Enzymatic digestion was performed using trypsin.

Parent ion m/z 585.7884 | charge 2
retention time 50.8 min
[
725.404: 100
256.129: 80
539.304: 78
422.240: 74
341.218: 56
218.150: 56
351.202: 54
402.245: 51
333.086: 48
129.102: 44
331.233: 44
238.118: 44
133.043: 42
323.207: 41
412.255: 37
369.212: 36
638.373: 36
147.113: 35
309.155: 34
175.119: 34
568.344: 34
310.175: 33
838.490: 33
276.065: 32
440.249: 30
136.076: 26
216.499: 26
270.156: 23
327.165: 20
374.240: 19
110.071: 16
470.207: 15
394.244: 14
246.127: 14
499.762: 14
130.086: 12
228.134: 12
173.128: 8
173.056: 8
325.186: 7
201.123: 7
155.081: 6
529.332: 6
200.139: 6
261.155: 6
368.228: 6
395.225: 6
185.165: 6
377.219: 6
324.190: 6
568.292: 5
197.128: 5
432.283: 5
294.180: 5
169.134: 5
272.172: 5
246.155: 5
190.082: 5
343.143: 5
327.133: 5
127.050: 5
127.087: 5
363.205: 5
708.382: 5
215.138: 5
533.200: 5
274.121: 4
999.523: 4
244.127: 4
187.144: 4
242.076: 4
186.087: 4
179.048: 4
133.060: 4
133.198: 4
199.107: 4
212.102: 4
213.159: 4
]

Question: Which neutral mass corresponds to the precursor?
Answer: Computed: 1169.562 Da. Method: (m/z − 1.00728) × 2.

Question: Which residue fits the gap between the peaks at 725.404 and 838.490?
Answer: The interval measures 113.086 and matches leucine or isoleucine (L/I), residue mass 113.084.

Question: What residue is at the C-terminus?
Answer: The residue is arginine (R).

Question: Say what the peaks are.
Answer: {"Imm-H": 110.071, "Imm-C(cam)": 133.043, "b2": 173.056, "y1": 175.119, "internal GVA": 228.134, "y2": 246.155, "y5^2+": 270.156, "b3": 333.086, "y7^2+": 363.205, "y4": 402.245, "y9^2+": 499.762, "b5": 533.200, "y5": 539.304, "y6": 638.373, "y7-NH3": 708.382, "y7": 725.404, "y8": 838.490}

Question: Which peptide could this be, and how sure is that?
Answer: {"GDC(cam)LSVHGVAR": "99%"}

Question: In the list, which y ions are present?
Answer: y1, y2, y4, y5, y6, y7, y8 and y9.

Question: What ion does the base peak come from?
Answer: m/z 725.404 is identified as y7, representing the last 7 residues (SVHGVAR), charge 1+.